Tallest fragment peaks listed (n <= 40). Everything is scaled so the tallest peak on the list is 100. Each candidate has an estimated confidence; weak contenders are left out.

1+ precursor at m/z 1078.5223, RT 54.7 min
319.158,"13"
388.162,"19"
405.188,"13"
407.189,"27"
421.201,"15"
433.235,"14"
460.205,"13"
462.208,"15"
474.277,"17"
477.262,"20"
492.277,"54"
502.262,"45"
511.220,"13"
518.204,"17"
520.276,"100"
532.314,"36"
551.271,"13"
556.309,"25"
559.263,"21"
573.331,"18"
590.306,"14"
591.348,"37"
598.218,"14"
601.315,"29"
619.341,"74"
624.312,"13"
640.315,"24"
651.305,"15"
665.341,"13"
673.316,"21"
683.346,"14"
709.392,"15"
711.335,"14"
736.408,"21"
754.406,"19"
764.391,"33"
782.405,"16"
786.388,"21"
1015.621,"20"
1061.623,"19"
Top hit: SYVGLVYMF (99%)
Mods: none
Monoisotopic mass: 1077.5205 Da
Precursor mass error: -5.1 ppm
Share of listed intensity explained: 48%
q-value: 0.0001
Measured neutral mass: 1077.515 Da
Stretches of unproven order: S1-G4, M8-F9
Identified fragments: b5 at 520.28, b6 at 619.34, a5 at 492.28, b5-H2O at 502.26, a6 at 591.35, b7-H2O at 764.39, b6-H2O at 601.32, b4 at 407.19, y4 at 559.26, a7 at 754.41, b7 at 782.41

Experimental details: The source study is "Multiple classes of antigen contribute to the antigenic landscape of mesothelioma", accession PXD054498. Organism of origin: Homo sapiens. Sample conditions: material: pleural effusion cells; clinical group: epithelioid malignant pleural mesothelioma; extract: HLA class I peptides (W6/32 immunoprecipitation). These are peptides measured without any protease digest. The mass spectrometer was Bruker Daltonics timsTOF series.